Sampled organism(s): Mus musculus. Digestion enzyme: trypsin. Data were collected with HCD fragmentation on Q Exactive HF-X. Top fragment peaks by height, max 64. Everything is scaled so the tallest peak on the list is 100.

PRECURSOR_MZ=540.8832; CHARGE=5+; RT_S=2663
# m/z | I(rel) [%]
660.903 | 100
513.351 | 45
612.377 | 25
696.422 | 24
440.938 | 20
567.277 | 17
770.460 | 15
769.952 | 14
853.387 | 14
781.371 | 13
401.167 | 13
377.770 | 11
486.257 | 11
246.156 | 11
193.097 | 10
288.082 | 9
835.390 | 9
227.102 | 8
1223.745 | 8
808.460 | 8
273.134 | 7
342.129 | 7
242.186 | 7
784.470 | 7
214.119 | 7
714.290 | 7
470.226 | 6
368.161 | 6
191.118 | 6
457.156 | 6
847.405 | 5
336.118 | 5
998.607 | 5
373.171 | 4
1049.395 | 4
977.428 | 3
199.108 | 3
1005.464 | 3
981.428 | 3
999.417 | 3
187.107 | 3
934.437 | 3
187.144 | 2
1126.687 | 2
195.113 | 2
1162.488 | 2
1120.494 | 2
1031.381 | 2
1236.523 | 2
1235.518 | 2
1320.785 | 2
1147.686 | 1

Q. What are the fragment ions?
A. 513.351 is y4, 377.770 is y6^2, 998.607 is y8, 1126.687 is y9, 1223.745 is y10, 612.377 is y10^2, 660.903 is y11^2, 440.938 is y11^3, 696.422 is y12^2, 769.952 is y13^2, 242.186 is b2, 486.257 is b4, 999.417 is b9, 1162.488 is b10, 195.113 is internal PP, 199.108 is internal EP-28, 227.102 is internal EP, 288.082 is internal DDG, 336.118 is internal DGY, 342.129 is internal DEP, 368.161 is internal GYF, 373.171 is internal KDE, 457.156 is internal PEDD, 470.226 is internal KDEP, 567.277 is internal PPKED, 770.460 is y13^2 isotope

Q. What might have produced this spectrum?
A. IKDEPEDDGYFAPPKEDIKPLKR (99%)

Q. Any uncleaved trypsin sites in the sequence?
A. Uncut after K2, K15 and K22; total 3.

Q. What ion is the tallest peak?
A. m/z 660.903 is due to y11^2, that is, the last 11 residues (PPKEDIKPLKR), charge 2+.

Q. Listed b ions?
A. b2, b4, b9 and b10.

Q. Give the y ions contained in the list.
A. y4, y6, y8, y9, y10, y11, y12 and y13.